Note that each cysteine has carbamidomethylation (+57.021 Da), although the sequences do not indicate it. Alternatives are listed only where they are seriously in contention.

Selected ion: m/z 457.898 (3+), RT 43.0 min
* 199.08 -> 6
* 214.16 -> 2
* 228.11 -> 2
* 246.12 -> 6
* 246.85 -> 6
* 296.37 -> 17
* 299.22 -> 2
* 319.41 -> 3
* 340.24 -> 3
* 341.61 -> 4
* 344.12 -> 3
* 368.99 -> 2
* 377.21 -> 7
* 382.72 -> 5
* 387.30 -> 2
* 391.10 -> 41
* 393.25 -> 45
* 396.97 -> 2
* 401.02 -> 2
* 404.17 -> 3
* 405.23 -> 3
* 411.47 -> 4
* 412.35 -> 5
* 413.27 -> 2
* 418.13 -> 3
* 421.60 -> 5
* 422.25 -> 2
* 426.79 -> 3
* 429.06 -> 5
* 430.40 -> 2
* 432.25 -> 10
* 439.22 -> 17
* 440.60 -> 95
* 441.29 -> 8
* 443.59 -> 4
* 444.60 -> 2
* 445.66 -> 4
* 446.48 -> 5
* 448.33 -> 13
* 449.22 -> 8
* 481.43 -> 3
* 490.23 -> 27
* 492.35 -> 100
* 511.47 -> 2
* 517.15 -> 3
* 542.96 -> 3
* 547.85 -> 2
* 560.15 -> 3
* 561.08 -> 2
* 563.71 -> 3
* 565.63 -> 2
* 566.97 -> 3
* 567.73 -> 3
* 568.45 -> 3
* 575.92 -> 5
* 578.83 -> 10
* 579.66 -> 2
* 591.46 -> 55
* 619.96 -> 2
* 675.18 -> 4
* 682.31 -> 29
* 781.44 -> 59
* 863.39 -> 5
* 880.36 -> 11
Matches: {"HDWENVVVFAR": "confident"}
PTMs: none
Theoretical neutral mass: 1370.6731 Da
Matched intensity: 71%
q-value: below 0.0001
Explained peaks: y2 at 246.12, y5^2 at 296.37, b6^2 at 391.10, y3 at 393.25, b3 at 439.22, b7^2 at 440.60, b8^2 at 490.23, y4 at 492.35, y5 at 591.46, b5 at 682.31, b6 at 781.44, b7 at 880.36

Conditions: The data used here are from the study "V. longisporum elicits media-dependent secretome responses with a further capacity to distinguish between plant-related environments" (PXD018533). The sample under study is from Verticillium longisporum. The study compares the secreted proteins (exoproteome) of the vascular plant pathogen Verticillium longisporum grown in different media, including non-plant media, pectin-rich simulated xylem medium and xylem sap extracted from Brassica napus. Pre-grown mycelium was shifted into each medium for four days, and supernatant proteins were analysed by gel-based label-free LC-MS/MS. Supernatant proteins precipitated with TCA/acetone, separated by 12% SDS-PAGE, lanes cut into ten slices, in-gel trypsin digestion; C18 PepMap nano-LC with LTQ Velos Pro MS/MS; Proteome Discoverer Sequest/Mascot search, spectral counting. Conditions of this sample: strain: Vl43; material: culture supernatant (exoproteome); medium: simulated xylem medium; time: 4 days in test medium after 4 days pre-culture. Digest: trypsin. Run on LTQ Orbitrap Velos, fragmented with CID. Fragment m/z values are accurate only to about 0.5.